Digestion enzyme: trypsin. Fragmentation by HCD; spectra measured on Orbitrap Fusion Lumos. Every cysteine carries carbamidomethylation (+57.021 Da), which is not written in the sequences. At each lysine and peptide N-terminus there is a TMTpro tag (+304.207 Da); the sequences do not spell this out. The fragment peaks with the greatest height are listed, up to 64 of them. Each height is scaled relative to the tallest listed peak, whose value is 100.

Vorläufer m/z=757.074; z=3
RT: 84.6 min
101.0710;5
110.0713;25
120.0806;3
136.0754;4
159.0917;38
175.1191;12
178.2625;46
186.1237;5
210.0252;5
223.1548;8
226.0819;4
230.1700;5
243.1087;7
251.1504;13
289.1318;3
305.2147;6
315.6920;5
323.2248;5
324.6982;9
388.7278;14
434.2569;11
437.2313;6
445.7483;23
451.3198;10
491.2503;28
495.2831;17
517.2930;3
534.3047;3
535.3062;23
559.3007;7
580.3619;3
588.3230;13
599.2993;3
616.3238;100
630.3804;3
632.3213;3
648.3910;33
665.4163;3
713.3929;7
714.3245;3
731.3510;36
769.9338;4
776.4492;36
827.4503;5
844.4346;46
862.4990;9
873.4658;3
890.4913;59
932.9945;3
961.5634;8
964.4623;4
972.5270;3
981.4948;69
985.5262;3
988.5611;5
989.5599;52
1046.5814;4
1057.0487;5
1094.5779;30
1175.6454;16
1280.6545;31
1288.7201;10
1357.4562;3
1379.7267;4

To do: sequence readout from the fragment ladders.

The precursor has m/z 757.074 and charge 3+, which gives a neutral mass of 2268.200 Da.

Here is the y series, read from the C-terminus and starting from water plus a proton (19.018):
y1 175.1191: +156.1013 = R
y ion 559.3007: +384.1816 = a gap, left open
y ion 616.3238: +57.0231 = G
y ion 731.3510: +115.0272 = D
y ion 844.4346: +113.0836 = L/I
y ion 981.4948: +137.0602 = H
y ion 1094.5779: +113.0831 = L/I
y ion 1280.6545: +186.0766 = W
y ion 1379.7267: +99.0722 = V
MH+ - last y ion: 889.48 = a gap, left open

The b-ion series, read from the N-terminus, with a start of 1.007 (one proton):
b1 434.2569: +433.2496 = E with the terminal +304.21
b2 535.3062: +101.0493 = T
b3 648.3910: +113.0848 = L/I
b4 776.4492: +128.0582 = Q
b5 890.4913: +114.0421 = N
b6 989.5599: +99.0686 = V
b7 1175.6454: +186.0855 = W
b8 1288.7201: +113.0747 = L/I

These singly charged ions give only part of the sequence: ETLQNVWLHLDG[gap 384.1816]R. I and L are not distinguished.

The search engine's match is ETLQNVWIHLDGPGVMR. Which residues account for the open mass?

The gap of 384.1816 is PGVM, calculated 384.183.
Its calculated mass is 2268.201 Da, and the precursor gives 2268.200.

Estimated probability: 0.99
Peaks accounted for:
101.0710: Imm-Q
110.0713: Imm-H
159.0917: Imm-W
175.1191: y1
223.1548: int(IH-CO)
243.1087: int(QN)
251.1504: int(IH)
289.1318: y2-NH3
305.2147: cleaved tag
434.2569: b1
437.2313: int(WIH)
491.2503: y9(2+)
517.2930: b2-H2O
535.3062: b2
559.3007: y5
599.2993: y6-NH3
616.3238: y6
630.3804: b3-H2O
632.3213: y11-NH3(2+)
648.3910: b3
713.3929: b9(2+)
714.3245: y7-NH3
731.3510: y7
769.9338: b10(2+)
776.4492: b4
827.4503: b11(2+)
844.4346: y8
862.4990: a5
873.4658: b5-NH3
890.4913: b5
932.9945: b14(2+)
961.5634: a6
964.4623: y9-NH3
972.5270: b6-NH3
981.4948: y9
989.5599: b6
1094.5779: y10
1175.6454: b7
1280.6545: y11
1288.7201: b8
1379.7267: y12